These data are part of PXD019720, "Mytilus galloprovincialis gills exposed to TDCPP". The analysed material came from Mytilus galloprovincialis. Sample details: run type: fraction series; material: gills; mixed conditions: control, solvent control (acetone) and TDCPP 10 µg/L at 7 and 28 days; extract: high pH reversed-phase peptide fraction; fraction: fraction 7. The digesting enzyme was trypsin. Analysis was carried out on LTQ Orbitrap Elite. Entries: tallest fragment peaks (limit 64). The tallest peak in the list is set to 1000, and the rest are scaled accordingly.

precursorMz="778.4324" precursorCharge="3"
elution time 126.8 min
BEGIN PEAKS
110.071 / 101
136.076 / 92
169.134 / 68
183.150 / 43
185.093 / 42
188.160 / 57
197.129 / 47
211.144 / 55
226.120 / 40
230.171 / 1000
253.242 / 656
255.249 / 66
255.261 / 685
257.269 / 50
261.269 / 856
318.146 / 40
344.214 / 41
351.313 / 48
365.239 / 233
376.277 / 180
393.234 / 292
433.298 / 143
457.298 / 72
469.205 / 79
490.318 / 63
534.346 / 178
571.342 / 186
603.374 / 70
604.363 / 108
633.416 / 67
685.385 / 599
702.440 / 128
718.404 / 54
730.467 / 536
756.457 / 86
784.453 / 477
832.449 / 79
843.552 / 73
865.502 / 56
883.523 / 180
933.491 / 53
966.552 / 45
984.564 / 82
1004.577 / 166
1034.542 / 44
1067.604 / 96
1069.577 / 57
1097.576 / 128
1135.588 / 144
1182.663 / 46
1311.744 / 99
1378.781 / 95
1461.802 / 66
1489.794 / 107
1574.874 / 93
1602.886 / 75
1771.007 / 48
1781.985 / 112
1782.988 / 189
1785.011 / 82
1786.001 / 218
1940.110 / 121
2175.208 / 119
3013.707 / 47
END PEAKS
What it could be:
1. [TMT6plex]-NINNVVTTITTTNNNNK[TMT6plex] [high]
Modifications: a TMT 6/10/11-plex tag on the N-terminus and a TMT 6/10/11-plex tag on K17
Molecular formula: C92[13C]8H171N27[15N]2O34
Intensity explained: 35%
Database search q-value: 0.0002
Protein match: Hemicentin (MGAL_10B039176, A0A8B6HCL2)
Matched peaks:
whole tag	230.171
b1	344.214
y1	376.277
b2	457.298
y2	490.318
b3	571.342
y3	604.363
b4	685.385
y4	718.404
a5	756.457
b5	784.453
y5	832.449
b6	883.523
y6	933.491
b7-H2O	966.552
b7	984.564
y7	1034.542
b8-H2O	1067.604
y8	1135.588